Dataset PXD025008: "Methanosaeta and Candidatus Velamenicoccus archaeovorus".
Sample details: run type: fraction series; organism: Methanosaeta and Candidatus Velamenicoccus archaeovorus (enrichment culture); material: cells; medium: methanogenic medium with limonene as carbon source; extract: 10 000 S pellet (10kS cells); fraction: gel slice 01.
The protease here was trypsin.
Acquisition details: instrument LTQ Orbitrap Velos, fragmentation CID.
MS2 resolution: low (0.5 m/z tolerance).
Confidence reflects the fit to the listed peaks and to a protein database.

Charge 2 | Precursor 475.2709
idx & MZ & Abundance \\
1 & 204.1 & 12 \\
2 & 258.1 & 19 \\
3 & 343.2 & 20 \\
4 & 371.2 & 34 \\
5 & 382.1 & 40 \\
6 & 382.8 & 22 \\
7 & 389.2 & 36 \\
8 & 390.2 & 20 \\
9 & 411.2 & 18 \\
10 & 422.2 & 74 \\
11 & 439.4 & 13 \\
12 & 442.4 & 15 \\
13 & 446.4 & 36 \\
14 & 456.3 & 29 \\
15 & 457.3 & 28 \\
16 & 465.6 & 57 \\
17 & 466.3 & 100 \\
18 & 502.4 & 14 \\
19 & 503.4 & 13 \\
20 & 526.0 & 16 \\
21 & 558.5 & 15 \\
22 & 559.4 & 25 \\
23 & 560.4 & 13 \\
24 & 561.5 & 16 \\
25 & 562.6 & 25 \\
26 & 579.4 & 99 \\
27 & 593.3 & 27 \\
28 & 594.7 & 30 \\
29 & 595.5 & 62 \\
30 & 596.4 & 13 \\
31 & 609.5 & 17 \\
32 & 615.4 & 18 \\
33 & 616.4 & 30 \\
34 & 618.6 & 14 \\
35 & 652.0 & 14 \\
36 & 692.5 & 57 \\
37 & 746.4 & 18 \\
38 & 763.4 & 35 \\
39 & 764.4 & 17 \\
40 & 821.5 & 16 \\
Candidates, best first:
1) AGEIIYVGK 0.99
PTMs: none | Elemental formula: C44H72N10O13 | Monoisotopic mass: 948.5280 Da | Bond coverage: 4 of 8 | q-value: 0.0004 | Measured neutral mass: 948.527 Da
Fragment annotation:
* 204.1 = y2
* 258.1 = b3
* 343.2 = a4
* 371.2 = b4
* 411.2 = y7^2+
* 456.3 = a5
* 579.4 = y5
* 692.5 = y6
* 746.4 = b7
* 821.5 = y7